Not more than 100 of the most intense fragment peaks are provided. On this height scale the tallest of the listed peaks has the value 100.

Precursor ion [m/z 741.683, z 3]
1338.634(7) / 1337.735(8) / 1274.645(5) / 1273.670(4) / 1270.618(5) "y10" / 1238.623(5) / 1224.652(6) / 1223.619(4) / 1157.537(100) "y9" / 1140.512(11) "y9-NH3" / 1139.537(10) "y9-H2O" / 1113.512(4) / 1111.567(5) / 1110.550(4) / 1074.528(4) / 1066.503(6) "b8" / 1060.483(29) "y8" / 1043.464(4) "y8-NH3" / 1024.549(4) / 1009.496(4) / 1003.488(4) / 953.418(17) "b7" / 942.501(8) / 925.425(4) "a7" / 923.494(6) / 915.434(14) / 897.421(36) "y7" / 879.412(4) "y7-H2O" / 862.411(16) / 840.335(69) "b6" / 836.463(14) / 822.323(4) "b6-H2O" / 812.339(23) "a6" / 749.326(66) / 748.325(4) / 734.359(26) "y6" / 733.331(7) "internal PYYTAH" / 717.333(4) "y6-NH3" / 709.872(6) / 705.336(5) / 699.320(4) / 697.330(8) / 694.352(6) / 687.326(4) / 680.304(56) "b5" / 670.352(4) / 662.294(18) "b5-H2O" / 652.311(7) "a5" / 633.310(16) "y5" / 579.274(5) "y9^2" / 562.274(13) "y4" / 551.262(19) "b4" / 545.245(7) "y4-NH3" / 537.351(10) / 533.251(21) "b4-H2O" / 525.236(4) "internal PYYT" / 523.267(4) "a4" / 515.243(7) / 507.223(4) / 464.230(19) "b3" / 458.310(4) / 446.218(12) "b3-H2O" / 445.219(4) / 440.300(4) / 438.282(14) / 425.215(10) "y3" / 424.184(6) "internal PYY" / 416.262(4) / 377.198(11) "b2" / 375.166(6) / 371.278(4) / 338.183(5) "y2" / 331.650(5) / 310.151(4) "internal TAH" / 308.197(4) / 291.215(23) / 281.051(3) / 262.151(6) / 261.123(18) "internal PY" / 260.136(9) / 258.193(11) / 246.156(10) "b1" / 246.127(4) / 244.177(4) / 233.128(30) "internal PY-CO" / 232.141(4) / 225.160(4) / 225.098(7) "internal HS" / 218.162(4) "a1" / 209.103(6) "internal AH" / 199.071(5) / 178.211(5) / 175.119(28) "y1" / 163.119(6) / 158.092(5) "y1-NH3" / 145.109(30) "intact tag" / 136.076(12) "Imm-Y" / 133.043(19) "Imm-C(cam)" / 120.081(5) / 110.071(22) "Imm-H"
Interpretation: (+144.10)-TMSSEC(+57.02)LLPYYTAHSYR, confident, 99%
Calculated mass: 2222.0258 Da; Intensity explained: 67%; Source protein: Golgi-associated RAB2B interactor protein 3 (Garin3, Q5STT6); Protein's organism: Mus musculus; Observed mass: 2222.027 Da; Residues the ladder does not order: none

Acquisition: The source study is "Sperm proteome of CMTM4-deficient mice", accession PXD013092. Taxon: Mus musculus. Recorded for this sample: material: sperm; itraq mix: Cmtm4 knockout and wild type. Peptides were produced with trypsin as the protease. Instrument: Q Exactive.